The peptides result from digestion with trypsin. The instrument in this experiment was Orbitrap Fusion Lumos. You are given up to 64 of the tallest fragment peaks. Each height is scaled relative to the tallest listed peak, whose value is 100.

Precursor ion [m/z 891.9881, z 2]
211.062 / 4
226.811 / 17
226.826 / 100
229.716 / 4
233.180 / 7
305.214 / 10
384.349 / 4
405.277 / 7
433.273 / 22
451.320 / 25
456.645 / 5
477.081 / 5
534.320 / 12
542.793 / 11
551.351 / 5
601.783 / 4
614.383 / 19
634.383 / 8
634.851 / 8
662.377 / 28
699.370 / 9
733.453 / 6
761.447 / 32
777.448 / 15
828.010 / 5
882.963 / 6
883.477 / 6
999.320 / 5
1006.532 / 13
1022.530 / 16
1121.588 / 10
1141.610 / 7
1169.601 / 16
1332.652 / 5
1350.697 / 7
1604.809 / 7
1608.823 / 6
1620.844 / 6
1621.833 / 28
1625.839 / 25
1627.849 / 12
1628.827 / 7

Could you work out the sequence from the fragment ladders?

The neutral mass of the precursor (m/z 891.9881, 2+) is 1781.962 Da.

The y-ion series, read from the C-terminus, with a start of 19.018 (water plus a proton):
y1 451.320: +432.302 = K(+304.21)
y2 614.383: +163.063 = Y
y3 777.448: +163.065 = Y
y5 1022.530: +245.082 = a mass that would fit M + N
y6 1121.588: +99.058 = V
y8 1350.697: +229.109 = a mass that would fit Q + T
Whole peptide (MH+) minus the last y ion: 432.27 = Q with the terminal +304.21

Series: b; read from: N-terminus; start: a proton (1.007):
b1 433.273: +432.266 = Q with the terminal +304.21
b2 534.320: +101.047 = T
b3 662.377: +128.057 = Q
b4 761.447: +99.070 = V
b6 1006.532: +245.085 = a mass that would fit M + N
b7 1169.601: +163.069 = Y
b8 1332.652: +163.051 = Y
Whole peptide (MH+, less water) minus the last b ion: 432.31 = K(+304.21)

Combined: [+304.2071]-QTQV(245.085 Da)YYK[+304.2071]. These steps give only the mass of each gap.

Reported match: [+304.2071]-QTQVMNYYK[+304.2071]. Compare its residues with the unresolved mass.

Gap 245.085 -> MN (245.083)
Its calculated mass is 1781.963 Da, and the precursor gives 1781.962.

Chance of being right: 99%
Fragment ions:
| m/z | ion |
|---|---|
| 305.214 | tag ion |
| 405.277 | a1 |
| 433.273 | b1 |
| 451.320 | y1 |
| 534.320 | b2 |
| 614.383 | y2 |
| 634.383 | a3 |
| 662.377 | b3 |
| 733.453 | a4 |
| 761.447 | b4 |
| 777.448 | y3 |
| 883.477 | precursor-NH3^2 |
| 1006.532 | b6 |
| 1022.530 | y5 |
| 1121.588 | y6 |
| 1169.601 | b7 |
| 1332.652 | b8 |
| 1350.697 | y8 |